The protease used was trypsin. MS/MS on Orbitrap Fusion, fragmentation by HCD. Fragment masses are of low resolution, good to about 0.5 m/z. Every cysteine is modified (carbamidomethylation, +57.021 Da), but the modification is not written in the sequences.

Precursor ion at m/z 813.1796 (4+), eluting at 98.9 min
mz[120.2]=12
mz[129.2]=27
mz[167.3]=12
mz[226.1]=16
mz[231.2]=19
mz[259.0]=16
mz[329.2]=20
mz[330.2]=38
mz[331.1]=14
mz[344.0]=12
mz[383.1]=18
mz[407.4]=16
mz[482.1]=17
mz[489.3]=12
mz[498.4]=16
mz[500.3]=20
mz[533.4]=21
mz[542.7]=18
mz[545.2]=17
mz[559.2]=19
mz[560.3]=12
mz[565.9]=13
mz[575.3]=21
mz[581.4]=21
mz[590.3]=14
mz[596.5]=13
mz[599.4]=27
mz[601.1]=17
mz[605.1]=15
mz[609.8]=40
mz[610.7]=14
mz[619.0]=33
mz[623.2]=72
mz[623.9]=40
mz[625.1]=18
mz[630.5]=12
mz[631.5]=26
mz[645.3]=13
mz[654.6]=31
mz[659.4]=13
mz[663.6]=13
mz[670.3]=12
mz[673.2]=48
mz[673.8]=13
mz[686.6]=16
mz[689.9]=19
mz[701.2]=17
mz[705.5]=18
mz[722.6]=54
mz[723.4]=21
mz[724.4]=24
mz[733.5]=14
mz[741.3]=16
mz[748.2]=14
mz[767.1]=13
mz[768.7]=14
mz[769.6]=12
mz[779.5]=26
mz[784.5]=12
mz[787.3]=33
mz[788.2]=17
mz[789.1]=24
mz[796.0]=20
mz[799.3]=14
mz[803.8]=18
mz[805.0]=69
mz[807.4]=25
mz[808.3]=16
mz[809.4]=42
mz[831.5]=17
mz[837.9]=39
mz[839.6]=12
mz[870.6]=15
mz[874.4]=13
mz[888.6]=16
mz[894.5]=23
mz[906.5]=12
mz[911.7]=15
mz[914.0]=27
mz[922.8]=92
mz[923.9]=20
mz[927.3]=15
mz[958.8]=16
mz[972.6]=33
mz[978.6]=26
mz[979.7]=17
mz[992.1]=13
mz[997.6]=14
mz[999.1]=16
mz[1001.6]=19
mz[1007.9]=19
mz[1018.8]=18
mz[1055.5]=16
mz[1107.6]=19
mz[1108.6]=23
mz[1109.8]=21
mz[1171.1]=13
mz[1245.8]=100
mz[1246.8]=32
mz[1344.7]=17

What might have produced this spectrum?
KVTGFTNTEEEAVGLTEVVPFLVEDELKR (secure)

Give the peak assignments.
120.2 is Imm-F; 329.2 is b3; 533.4 is b5; 619.0 is b11++; 654.6 is b12++; 673.2 is y11++; 722.6 is y12++; 787.3 is y13++; 789.1 is b15++; 837.9 is y14++; 839.6 is b16++; 870.6 is y7-H2O; 888.6 is y7; 922.8 is y16++; 978.6 is b9; 979.7 is b9 iso1; 1001.6 is y8; 1007.9 is y18++; 1107.6 is b10; 1245.8 is y10; 1246.8 is y10 iso1; 1344.7 is y11

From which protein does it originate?
DJ-1/PfpI domain-containing protein (TK0001_0964, A0A2N9AJN6), residues 155 to 183; the same sequence is also encoded elsewhere (other genes: 1).

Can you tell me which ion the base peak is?
Peak m/z 1245.8 -> y10: the last 10 residues (PFLVEDELKR), charge 1+.

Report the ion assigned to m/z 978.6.
The peak at m/z 978.6 is b9: the first 9 residues (KVTGFTNTE), charge 1+.

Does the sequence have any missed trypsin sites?
n = 2; after K1 and K28.